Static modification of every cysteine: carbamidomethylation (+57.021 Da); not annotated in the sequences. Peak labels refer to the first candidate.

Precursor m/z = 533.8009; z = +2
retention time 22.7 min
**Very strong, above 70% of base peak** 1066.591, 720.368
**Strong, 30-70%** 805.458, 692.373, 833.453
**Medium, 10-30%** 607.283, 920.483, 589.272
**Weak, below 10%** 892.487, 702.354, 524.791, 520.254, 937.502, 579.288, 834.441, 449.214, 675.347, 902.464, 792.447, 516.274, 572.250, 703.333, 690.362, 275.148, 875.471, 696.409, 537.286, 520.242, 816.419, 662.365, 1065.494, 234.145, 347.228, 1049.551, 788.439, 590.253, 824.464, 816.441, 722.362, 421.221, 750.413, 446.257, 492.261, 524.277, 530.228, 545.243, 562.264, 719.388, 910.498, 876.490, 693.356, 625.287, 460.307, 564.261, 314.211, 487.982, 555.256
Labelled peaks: 234.145 (y2 +SK) | 347.228 (y3 +I) | 449.214 (b3 +RYE) | 520.254 (b4 +A) | 607.283 (b5 +S) | 720.368 (b6 +L) | 833.453 (b7 +I) | 920.483 (b8 +S) | 589.272 (b5-H2O) | 590.253 (b5-NH3) | 702.354 (b6-H2O) | 816.419 (b7-NH3) | 902.464 (b8-H2O) | 421.221 (a3) | 579.288 (a5) | 692.373 (a6) | 805.458 (a7) | 892.487 (a8) | 524.791 (parent-H2O^2) | 1066.591 (parent)
Assignment: RYEASLISK
Match probability: 0.99
Could also be: none close
Elemental formula: C47H79N13O15
Monoisotopic mass: 1065.5819 Da
Precursor error: +5.0 ppm
Precursor neutral mass: 1065.587 Da
Stretches of unproven order: R1-E3

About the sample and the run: Sample source (organism): Chryseobacterium nematophagum. Recorded for this sample: material: culture supernatant (secreted proteins); time: overnight culture; extract: TCA precipitation. Proteins were proteolysed with trypsin. Spectra from timsTOF HT.